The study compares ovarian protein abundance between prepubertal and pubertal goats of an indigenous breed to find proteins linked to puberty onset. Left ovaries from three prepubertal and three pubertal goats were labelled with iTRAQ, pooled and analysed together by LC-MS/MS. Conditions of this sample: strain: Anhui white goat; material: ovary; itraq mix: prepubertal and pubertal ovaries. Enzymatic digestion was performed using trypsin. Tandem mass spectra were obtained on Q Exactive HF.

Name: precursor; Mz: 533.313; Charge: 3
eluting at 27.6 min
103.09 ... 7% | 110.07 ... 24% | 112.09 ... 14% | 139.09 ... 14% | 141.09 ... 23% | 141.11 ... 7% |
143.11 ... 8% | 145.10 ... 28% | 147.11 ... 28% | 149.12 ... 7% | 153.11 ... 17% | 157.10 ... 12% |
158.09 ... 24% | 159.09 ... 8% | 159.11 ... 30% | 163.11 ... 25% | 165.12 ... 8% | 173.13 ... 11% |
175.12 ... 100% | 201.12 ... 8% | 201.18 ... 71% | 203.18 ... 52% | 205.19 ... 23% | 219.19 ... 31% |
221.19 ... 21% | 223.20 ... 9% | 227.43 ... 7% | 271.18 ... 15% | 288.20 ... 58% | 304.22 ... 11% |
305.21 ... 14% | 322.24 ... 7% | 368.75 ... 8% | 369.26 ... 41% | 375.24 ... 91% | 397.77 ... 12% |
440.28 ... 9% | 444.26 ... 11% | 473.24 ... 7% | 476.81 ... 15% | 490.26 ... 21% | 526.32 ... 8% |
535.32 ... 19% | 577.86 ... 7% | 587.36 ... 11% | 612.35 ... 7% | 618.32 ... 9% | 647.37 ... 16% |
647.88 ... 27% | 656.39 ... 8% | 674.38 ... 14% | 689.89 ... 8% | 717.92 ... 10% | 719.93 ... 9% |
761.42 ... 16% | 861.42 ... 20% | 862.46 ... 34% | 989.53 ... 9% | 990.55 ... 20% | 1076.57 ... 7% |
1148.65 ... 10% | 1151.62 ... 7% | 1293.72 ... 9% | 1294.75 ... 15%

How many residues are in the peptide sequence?
The peptide is 8 residues long.

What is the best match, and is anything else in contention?
1. [iTRAQ8plex]-K[iTRAQ8plex]GWQN[Deamidated]SIR (prob. 99%)

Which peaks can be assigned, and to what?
{"175.12": "y1", "288.20": "y2", "375.24": "y3", "490.26": "y4", "618.32": "y5", "861.42": "y7", "369.26": "b1++", "397.77": "b2++", "612.35": "b5++", "158.09": "y1-NH3", "271.18": "y2-NH3", "473.24": "y4-NH3", "1293.72": "b6-NH3", "112.09": "Imm-R-NH3", "159.09": "Imm-W", "305.21": "tag ion"}

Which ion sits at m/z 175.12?
Assignment for m/z 175.12: y1, i.e. the last residue (R), charge 1+.

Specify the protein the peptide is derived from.
Forkhead box protein L2 (FOXL2, Q8MIP2), residues 97 to 104; number of other genes with the same peptide: 5.

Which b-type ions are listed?
b1, b2 and b5.